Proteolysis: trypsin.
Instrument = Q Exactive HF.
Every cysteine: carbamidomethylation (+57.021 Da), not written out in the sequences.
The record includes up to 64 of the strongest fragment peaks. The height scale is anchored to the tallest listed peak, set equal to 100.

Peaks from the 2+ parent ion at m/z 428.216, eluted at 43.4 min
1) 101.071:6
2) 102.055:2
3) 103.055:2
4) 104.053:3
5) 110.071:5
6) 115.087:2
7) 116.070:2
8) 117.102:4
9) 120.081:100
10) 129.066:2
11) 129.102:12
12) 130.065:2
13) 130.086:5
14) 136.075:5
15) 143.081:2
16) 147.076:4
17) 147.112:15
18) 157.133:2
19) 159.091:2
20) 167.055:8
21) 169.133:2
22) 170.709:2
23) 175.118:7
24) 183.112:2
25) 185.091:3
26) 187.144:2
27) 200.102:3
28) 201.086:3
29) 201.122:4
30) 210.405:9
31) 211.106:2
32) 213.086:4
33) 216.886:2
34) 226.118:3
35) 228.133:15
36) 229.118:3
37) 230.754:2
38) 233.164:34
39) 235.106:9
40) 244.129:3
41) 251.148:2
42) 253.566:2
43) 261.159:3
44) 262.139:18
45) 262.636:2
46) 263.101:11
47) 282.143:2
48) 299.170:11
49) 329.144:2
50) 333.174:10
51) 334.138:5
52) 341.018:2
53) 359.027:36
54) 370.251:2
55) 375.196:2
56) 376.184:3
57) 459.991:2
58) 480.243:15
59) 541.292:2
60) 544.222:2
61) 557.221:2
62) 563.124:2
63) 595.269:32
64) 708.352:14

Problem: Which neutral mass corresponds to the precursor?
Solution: M = (m/z − 1.00728) × 2 = 854.417 Da.

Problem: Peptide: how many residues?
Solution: Residue count: 7.

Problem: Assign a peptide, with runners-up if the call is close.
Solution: FLDFADK (0.99)

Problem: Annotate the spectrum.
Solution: 120.081 imm. F, 129.102 y1-H2O+, 130.086 y1-NH3+, 147.112 y1+, 201.122 int. LD-CO, 229.118 int. LD, 233.164 a2+, 235.106 int. DF-CO, 244.129 y2-H2O+, 261.159 b2+, 262.139 y2+, 263.101 int. DF, 333.174 y3+, 334.138 int. DFA, 376.184 b3+, 480.243 y4+, 595.269 y5+, 708.352 y6+

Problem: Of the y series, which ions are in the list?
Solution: y1, y2, y3, y4, y5 and y6.

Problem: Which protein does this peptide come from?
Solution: Transgelin (LOC116290234, A0A6P8HBT5, Actinia tenebrosa), residues 91 to 97.

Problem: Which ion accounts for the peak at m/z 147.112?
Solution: m/z 147.112 is due to y1+, that is, the last residue (K), charge 1+.